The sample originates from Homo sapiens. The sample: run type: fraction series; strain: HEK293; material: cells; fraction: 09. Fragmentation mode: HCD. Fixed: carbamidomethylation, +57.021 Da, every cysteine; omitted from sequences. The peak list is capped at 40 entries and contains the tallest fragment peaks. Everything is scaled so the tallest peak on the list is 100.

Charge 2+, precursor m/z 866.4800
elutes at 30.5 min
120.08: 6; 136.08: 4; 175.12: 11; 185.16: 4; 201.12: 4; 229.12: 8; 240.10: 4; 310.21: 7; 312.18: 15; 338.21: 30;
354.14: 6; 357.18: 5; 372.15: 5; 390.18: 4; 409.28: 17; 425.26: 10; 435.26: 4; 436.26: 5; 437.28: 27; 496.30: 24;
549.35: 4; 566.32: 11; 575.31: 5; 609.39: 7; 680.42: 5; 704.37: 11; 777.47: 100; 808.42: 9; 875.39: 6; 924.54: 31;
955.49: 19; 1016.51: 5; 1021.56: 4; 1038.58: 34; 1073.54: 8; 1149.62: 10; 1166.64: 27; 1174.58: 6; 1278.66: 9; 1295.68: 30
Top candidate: (-17.03)-QLLVEQNFPAIAIHR [secure, 99%]
Modified residues: cyclisation to pyroglutamate on the N-terminus
Chemical formula: C80H126N22O21
Monoisotopic mass: 1730.9468 Da
Precursor mass error: -0.8 ppm
Bond coverage: 12 of 14
Observed mass: 1730.945 Da
Stretches of unproven order: Q1-L3
Assigned peaks: y(1) (175.12) | y(2) (312.18) | y(3) (425.26) | y(4) (496.30) | y(5) (609.39) | y(6) (680.42) | y(7) (777.47) | y(8) (924.54) | y(9) (1038.58) | y(10) (1166.64) | y(11) (1295.68) | b(3) (338.21) | b(4) (437.28) | b(5) (566.32) | b(7) (808.42) | b(8) (955.49) | y(9)-NH3 (1021.56) | y(10)-NH3 (1149.62) | y(10)-NH3++ (575.31) | y(11)-NH3 (1278.66) | a(3) (310.21) | a(4) (409.28) | internal VE-CO (201.12) | internal VE (229.12) | internal EQN-H2O (354.14) | internal VEQ (357.18) | internal EQN (372.15) | internal QNF (390.18) | imm F (120.08)